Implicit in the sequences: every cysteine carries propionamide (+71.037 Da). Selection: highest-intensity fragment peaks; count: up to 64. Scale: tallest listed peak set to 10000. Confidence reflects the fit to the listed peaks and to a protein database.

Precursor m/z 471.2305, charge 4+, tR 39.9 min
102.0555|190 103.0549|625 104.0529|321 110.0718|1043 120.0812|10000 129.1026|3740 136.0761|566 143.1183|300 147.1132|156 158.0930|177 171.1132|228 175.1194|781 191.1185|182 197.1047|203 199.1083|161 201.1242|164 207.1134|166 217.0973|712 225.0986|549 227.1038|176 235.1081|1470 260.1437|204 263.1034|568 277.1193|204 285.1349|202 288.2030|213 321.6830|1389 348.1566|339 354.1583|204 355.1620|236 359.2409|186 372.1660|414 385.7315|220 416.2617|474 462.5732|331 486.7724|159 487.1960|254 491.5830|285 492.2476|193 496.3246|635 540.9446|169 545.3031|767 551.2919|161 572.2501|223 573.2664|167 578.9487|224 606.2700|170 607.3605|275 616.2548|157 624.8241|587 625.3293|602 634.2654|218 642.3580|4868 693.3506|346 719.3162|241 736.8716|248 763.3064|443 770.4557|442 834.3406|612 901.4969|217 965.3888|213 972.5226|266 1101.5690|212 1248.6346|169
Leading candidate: FDFSHFEAMKPEQIR [very high, 99%]
Molecular formula: C86H124N22O24S
Precursor mass error: +2.6 ppm
Order taken from the database: none
Matched peaks:
* 175.1194 = y1
* 288.2030 = y2
* 416.2617 = y3
* 545.3031 = y4
* 642.3580 = y5
* 321.6830 = y5++
* 770.4557 = y6
* 385.7315 = y6++
* 901.4969 = y7
* 972.5226 = y8
* 486.7724 = y8++
* 1101.5690 = y9
* 551.2919 = y9++
* 1248.6346 = y10
* 624.8241 = y10++
* 693.3506 = y11++
* 462.5732 = y11+++
* 736.8716 = y12++
* 491.5830 = y12+++
* 578.9487 = y14+++
* 263.1034 = b2
* 634.2654 = b5
* 158.0930 = y1-NH3
* 625.3293 = y5-NH3
* 616.2548 = b5-H2O
* 235.1081 = a2
* 606.2700 = a5
* 197.1047 = internal-SH-CO
* 199.1083 = internal-PE-CO
* 225.0986 = internal-SH
* 227.1038 = internal-PE
* 260.1437 = internal-MK
* 277.1193 = internal-FE
* 285.1349 = internal-HF
* 348.1566 = internal-FEA
* 354.1583 = internal-FSH-H2O
* 355.1620 = internal-PEQ
* 372.1660 = internal-FSH
* 487.1960 = internal-DFSH
* 102.0555 = imm(E)
* 104.0529 = imm(M)
* 110.0718 = imm(H)
* 120.0812 = imm(F)

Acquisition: Digestion: trypsin. Instrument of acquisition: Q Exactive.